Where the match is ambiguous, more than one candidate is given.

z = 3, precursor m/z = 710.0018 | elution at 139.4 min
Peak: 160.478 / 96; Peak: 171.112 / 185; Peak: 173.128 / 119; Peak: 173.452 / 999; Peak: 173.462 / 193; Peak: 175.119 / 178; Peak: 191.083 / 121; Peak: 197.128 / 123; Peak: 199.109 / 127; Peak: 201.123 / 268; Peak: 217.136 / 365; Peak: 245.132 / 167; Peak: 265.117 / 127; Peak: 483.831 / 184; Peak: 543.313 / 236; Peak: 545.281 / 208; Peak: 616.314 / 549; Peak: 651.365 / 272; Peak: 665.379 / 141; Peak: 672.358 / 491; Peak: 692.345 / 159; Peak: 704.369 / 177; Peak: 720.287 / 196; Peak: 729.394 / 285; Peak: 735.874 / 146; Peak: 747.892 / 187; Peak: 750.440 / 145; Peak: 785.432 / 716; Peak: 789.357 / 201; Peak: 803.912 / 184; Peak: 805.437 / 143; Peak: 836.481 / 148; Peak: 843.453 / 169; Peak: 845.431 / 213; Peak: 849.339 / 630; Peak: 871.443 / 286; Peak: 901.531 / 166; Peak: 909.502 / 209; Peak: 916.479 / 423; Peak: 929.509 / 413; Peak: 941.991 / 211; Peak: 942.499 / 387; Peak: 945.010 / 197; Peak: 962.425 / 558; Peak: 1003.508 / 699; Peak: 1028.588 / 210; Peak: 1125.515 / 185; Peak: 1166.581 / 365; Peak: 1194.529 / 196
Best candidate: GREDDFELYSMIEELGPK
Reliability: probable, 90%
Modified residues: none | Theoretical neutral mass: 2126.9830 Da
Ions assigned:
y5	543.313
y6	672.358
b6	720.287
y7	785.432
b7	849.339
y8	916.479
b8	962.425
y9	1003.508
y10	1166.581
b10-H2O	1194.529

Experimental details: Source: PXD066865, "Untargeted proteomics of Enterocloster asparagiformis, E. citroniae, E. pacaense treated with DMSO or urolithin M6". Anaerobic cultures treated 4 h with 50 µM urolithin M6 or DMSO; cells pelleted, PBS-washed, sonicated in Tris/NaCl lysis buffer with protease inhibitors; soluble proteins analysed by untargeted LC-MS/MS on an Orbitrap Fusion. The sample: material: cell lysate; treatment: vehicle (DMSO); time: 4 h. Digestion of the proteins employed trypsin. The mass spectrometer was Orbitrap Fusion.